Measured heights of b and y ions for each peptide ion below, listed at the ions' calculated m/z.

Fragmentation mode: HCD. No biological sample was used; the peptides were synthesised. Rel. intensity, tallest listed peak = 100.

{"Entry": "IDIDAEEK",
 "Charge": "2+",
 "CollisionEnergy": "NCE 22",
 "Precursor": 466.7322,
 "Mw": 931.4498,
 "MZ": [147.113, 229.118, 276.155, 342.202, 352.677, 405.198, 457.229, 476.235, 591.262, 704.346, 819.373],
 "RelativeIntensity": [2, 60, 6, 4, 7, 2, 2, 12, 37, 100, 90],
 "label": ["y1", "b2", "y2", "b3", "y6^2", "y3", "b4", "y4", "y5", "y6", "y7"]}

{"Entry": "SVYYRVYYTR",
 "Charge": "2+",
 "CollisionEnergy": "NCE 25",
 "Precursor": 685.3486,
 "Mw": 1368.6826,
 "MZ": [175.119, 187.108, 276.167, 350.171, 439.230, 510.767, 592.298, 602.293, 669.336, 701.362, 768.404, 931.467, 1094.531, 1195.578],
 "RelativeIntensity": [100, 39, 15, 35, 17, 13, 15, 33, 33, 55, 16, 29, 48, 63],
 "label": ["y1", "b2", "y2", "b3", "y3", "y7^2", "y8^2", "y4", "b5", "y5", "b6", "b7", "b8", "b9"]}

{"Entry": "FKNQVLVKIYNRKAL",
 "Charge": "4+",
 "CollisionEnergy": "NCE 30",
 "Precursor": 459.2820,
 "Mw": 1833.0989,
 "MZ": [132.102, 203.139, 259.640, 276.171, 309.174, 331.234, 335.878, 365.716, 368.901, 382.724, 390.214, 406.596, 439.266, 503.314, 518.272, 520.319, 544.663, 552.848, 563.017, 568.342, 601.378, 609.390, 617.341, 658.924, 722.954, 730.425, 764.441, 779.975, 829.493, 877.525, 1005.620],
 "RelativeIntensity": [25, 8, 11, 19, 5, 1, 3, 3, 7, 10, 7, 8, 26, 81, 30, 23, 4, 93, 58, 5, 15, 100, 23, 42, 11, 8, 55, 12, 3, 41, 11],
 "label": ["y1", "y2", "b4^2", "b2", "b5^2", "y3", "y8^3", "b6^2", "y9^3", "y6^2", "b3", "y10^3", "y7^2", "y8^2", "b4", "y13^3", "b13^3", "y9^2", "y14^3", "b14^3", "y5", "y10^2", "b5", "y11^2", "y12^2", "b6", "y6", "y13^2", "b7", "y7", "y8"]}

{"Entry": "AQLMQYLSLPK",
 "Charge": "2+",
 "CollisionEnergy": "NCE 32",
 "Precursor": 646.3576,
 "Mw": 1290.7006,
 "MZ": [147.113, 200.103, 244.166, 313.187, 357.250, 444.228, 444.282, 490.268, 557.366, 720.429, 735.349, 848.488, 979.528, 1092.612],
 "RelativeIntensity": [5, 100, 49, 34, 10, 1, 17, 1, 11, 22, 1, 27, 39, 41],
 "label": ["y1", "b2", "y2", "b3", "y3", "b4", "y4", "y8^2", "y5", "y6", "b6", "y7", "y8", "y9"]}

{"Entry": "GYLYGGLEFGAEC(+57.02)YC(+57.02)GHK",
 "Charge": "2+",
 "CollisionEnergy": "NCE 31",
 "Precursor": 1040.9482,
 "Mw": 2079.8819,
 "MZ": [147.113, 221.092, 284.172, 334.176, 341.193, 497.239, 501.224, 541.213, 554.261, 611.282, 614.747, 664.287, 679.269, 724.366, 735.811, 764.321, 792.832, 824.318, 853.409, 874.364, 930.906, 953.360, 1000.477, 1024.397, 1081.419, 1228.487, 1357.530, 1470.614, 1527.635, 1584.657, 1747.720],
 "RelativeIntensity": [5, 70, 9, 76, 15, 2, 32, 2, 4, 11, 7, 23, 1, 8, 4, 6, 13, 37, 4, 26, 10, 35, 2, 26, 100, 90, 60, 13, 22, 53, 15],
 "label": ["y1", "b2", "y2", "b3", "y3", "b4", "y4", "y9^2", "b5", "b6", "y10^2", "y5", "y11^2", "b7", "y12^2", "y13^2", "y14^2", "y6", "b8", "y15^2", "y16^2", "y7", "b9", "y8", "y9", "y10", "y11", "y12", "y13", "y14", "y15"]}

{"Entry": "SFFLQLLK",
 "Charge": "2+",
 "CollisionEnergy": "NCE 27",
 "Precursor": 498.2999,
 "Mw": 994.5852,
 "MZ": [147.113, 235.108, 260.197, 373.281, 381.250, 382.176, 454.784, 495.260, 501.340, 614.424, 736.403, 761.492, 908.560],
 "RelativeIntensity": [8, 35, 5, 6, 8, 7, 4, 1, 12, 29, 1, 100, 2],
 "label": ["y1", "b2", "y2", "y3", "y6^2", "b3", "y7^2", "b4", "y4", "y5", "b6", "y6", "y7"]}

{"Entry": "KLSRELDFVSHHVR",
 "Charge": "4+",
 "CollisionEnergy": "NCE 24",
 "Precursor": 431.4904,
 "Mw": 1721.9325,
 "MZ": [175.119, 206.127, 274.187, 274.656, 318.172, 367.706, 411.246, 421.740, 438.238, 441.241, 483.925, 494.592, 495.274, 498.754, 532.286, 544.809, 548.305, 555.296, 588.325, 635.337, 656.854],
 "RelativeIntensity": [4, 20, 7, 7, 6, 2, 21, 6, 5, 14, 2, 42, 13, 4, 100, 3, 5, 1, 4, 6, 4],
 "label": ["y1", "y3^2", "y2", "y4^2", "y5^2", "y6^2", "y3", "b7^2", "b11^3", "y7^2", "b12^3", "y12^3", "b8^2", "y8^2", "y13^3", "b9^2", "y4", "y9^2", "b10^2", "y5", "b11^2"]}

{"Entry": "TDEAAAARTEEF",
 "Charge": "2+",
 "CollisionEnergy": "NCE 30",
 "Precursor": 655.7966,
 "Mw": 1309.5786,
 "MZ": [217.082, 346.124, 417.162, 488.199, 559.236, 752.357, 823.394, 894.432, 965.469, 1094.511, 1209.538],
 "RelativeIntensity": [100, 53, 25, 9, 2, 18, 49, 70, 55, 35, 6],
 "label": ["b2", "b3", "b4", "b5", "b6", "y6", "y7", "y8", "y9", "y10", "y11"]}

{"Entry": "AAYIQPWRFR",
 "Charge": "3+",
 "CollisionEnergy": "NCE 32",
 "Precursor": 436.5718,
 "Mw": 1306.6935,
 "MZ": [143.081, 175.119, 306.145, 322.187, 381.214, 445.243, 501.785, 583.317, 618.835, 664.368, 761.421, 889.479],
 "RelativeIntensity": [14, 12, 2, 5, 26, 26, 51, 100, 36, 1, 16, 3],
 "label": ["b2", "y1", "b3", "y2", "y5^2", "y6^2", "y7^2", "y8^2", "y9^2", "y4", "y5", "y6"]}

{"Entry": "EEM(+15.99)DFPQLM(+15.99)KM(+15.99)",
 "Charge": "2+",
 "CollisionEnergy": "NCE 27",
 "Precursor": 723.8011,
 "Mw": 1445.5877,
 "MZ": [166.053, 259.092, 294.148, 390.193, 406.128, 441.184, 463.727, 521.155, 554.268, 594.759, 659.280, 668.223, 682.326, 779.379, 893.335, 926.447, 1006.419, 1041.474, 1153.454, 1188.510],
 "RelativeIntensity": [9, 5, 28, 4, 4, 22, 3, 7, 18, 7, 1, 8, 5, 100, 1, 10, 2, 8, 2, 2],
 "label": ["y1", "b2", "y2", "y6^2", "b3", "y3", "y7^2", "b4", "y4", "y9^2", "y10^2", "b5", "y5", "y6", "b7", "y7", "b8", "y8", "b9", "y9"]}